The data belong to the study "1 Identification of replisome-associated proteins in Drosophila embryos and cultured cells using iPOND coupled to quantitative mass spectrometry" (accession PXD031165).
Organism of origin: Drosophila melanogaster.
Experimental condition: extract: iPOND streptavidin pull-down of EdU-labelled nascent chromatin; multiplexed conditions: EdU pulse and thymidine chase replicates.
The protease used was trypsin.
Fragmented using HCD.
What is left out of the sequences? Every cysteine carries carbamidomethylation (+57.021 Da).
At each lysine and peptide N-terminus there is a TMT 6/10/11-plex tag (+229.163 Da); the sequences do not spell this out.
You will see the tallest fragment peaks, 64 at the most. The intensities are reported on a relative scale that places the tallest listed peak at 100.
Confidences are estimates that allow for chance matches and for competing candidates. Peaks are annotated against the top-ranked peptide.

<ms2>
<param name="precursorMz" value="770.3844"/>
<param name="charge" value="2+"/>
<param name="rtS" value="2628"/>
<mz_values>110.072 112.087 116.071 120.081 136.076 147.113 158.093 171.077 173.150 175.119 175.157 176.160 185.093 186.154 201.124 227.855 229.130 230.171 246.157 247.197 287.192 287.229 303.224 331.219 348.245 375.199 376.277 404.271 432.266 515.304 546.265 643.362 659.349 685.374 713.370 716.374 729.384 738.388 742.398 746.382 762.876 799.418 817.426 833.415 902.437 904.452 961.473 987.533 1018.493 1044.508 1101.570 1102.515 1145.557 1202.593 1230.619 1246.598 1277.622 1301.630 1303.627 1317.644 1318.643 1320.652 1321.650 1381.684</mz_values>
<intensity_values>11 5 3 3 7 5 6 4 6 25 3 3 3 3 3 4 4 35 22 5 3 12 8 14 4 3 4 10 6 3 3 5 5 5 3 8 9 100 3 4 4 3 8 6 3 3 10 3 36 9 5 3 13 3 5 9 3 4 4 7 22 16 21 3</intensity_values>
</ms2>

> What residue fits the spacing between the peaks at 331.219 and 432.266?
The gap amounts to 101.047; the matching residue is threonine (T) at residue mass 101.048.

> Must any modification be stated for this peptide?
Yes, modified as follows: oxidation on M3.

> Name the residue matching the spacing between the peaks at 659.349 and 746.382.
The separation is 87.033, consistent with serine (S) at residue mass 87.032.

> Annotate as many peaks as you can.
y1 (175.119) | y2 (246.157) | y3 (375.199) | y5 (546.265) | y6 (659.349) | y7 (746.382) | y8 (833.415) | y9 (904.452) | y10 (961.473) | b1 (331.219) | b2 (432.266) | y1-NH3 (158.093) | y2-NH3 (229.130) | y11-CH4SO (1044.508) | y12-CH4SO (1145.557) | b3-CH4SO (515.304) | b5-CH4SO (643.362) | b7-CH4SO (817.426) | b9-CH4SO (987.533) | b10-CH4SO (1101.570) | b11-CH4SO (1230.619) | a1 (303.224) | a2 (404.271) | precursor-CH4SO++ (738.388) | R-NH3 immonium (112.087) | whole tag (230.171)

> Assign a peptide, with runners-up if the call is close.
TTM(+15.99)GASSLGNEAR (confidence 99%)

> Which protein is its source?
LD28380p (anon-WO0140519.52, Q8SWW4), residues 1057 to 1069.